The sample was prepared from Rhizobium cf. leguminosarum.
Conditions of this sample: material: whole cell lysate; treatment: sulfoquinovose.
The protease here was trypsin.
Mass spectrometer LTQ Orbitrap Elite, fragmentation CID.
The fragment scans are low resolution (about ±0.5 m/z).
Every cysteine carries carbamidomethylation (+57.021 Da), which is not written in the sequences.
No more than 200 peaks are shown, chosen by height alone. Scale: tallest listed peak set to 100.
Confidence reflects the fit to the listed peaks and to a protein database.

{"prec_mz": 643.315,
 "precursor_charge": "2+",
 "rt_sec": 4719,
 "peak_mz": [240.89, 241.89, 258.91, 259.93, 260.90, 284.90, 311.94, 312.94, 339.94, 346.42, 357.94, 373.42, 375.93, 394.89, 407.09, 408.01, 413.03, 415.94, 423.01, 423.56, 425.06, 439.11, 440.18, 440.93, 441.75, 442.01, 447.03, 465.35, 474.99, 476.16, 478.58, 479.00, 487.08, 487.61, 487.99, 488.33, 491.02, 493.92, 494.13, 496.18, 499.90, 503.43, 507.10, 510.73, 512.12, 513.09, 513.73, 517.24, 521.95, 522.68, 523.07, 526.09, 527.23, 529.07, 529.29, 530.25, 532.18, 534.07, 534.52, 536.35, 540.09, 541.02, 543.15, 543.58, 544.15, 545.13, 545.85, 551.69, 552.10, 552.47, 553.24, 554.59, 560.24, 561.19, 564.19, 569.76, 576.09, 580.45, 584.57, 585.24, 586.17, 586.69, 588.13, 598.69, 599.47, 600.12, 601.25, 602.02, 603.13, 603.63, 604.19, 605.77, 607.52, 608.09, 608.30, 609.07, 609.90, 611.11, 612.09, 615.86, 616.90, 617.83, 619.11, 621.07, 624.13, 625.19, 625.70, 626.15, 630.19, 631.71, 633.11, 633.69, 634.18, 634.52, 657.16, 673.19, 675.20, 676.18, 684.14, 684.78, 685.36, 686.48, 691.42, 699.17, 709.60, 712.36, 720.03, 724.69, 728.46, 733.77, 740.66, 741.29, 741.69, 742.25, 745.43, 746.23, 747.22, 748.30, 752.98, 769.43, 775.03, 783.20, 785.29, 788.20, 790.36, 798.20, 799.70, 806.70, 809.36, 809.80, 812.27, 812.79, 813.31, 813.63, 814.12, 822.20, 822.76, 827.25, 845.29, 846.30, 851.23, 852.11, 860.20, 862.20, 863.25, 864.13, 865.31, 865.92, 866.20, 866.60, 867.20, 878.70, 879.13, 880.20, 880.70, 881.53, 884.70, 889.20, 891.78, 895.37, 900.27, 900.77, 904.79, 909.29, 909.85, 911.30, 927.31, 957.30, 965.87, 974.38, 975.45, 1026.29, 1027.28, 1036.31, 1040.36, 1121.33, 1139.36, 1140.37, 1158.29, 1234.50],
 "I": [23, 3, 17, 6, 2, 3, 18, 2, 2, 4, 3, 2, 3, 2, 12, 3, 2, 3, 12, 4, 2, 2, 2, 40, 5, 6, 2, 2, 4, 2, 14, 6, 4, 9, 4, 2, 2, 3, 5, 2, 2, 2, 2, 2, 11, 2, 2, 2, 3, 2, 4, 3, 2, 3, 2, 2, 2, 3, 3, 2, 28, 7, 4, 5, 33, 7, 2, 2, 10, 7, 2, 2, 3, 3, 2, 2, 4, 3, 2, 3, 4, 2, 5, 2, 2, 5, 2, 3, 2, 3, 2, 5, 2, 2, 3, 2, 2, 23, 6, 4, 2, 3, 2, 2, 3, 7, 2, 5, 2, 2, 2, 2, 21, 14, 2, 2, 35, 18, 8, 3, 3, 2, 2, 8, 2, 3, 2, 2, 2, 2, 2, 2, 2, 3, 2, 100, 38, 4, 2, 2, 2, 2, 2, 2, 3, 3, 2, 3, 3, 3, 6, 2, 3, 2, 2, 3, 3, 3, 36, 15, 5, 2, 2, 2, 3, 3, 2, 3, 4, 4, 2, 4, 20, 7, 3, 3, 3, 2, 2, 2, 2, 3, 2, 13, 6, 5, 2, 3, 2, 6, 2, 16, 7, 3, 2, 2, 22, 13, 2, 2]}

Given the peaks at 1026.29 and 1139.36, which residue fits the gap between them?
Taking the difference yields 113.07, in agreement with leucine or isoleucine (L/I), residue mass 113.08.

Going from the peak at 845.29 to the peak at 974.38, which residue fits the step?
The observed gap, 129.09, agrees with the residue mass of glutamate (E), 129.04.

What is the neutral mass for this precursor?
1284.615 Da, i.e. (m/z − 1.00728) × 2.

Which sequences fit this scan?
(pyro)-QAEEVAMHFLK
Confidence in the match: firm
Alternative assignments: n/a

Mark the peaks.
311.94 b3 | 407.09 y3 | 408.01 y3 13C | 413.03 a4 | 423.01 b4-H2O | 440.93 b4 | 441.75 b4 13C | 478.58 y8-H2O²⁺ | 487.61 y8²⁺ | 512.12 a5 | 523.07 b5-NH3 | 540.09 b5 | 541.02 b5 13C | 544.15 y4 | 545.13 y4 13C | 552.10 y9²⁺ | 611.11 b6 | 612.09 b6 13C | 634.18 prec-H2O²⁺ | 675.20 y5 | 676.18 y5 13C | 746.23 y6 | 747.22 y6 13C | 845.29 y7 | 846.30 y7 13C | 862.20 b8-NH3 | 879.13 b8 | 880.20 b8 13C | 974.38 y8 | 975.45 y8 13C | 1026.29 b9 | 1027.28 b9 13C | 1139.36 b10 | 1140.37 b10 13C

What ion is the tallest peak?
At m/z 746.23 the ion is y6, which denotes the last 6 residues (AMHFLK), charge 1+.

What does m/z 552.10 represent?
The ion at m/z 552.10 is y9²⁺, corresponding to the last 9 residues (EEVAMHFLK), charge 2+.